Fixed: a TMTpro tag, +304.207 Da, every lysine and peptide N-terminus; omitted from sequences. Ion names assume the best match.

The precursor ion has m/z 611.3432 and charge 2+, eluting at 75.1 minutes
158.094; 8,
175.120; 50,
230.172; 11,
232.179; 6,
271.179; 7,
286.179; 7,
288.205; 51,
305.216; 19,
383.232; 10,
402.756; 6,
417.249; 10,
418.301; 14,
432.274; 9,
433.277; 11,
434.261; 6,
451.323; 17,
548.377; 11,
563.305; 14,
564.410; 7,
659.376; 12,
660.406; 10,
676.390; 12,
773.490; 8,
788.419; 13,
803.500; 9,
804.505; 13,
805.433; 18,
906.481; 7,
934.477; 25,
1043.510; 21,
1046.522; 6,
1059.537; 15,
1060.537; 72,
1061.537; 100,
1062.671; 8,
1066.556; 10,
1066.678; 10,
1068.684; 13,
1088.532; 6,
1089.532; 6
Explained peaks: 175.120 y1 +R, 288.205 y2 +I, 417.249 y3 +E, 659.376 y5 +LE, 788.419 y6 +E, 434.261 b1 +E, 563.305 b2 +E, 676.390 b3 +L, 805.433 b4 +E, 934.477 b5 +E, 158.094 y1-NH3, 271.179 y2-NH3, 906.481 a5, 305.216 tag ion
Best match: EELEEIR - 60%; EEIEELR - 30%; EELEELR - 10%

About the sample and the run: The sample was obtained from Mus musculus. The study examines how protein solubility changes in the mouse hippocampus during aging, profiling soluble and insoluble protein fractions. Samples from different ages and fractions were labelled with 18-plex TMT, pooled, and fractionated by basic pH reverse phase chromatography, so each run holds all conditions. Sample details: run type: fraction series; material: hippocampus; fraction: 7. For digestion, trypsin was used. MS/MS on Orbitrap Exploris 480, fragmentation by HCD.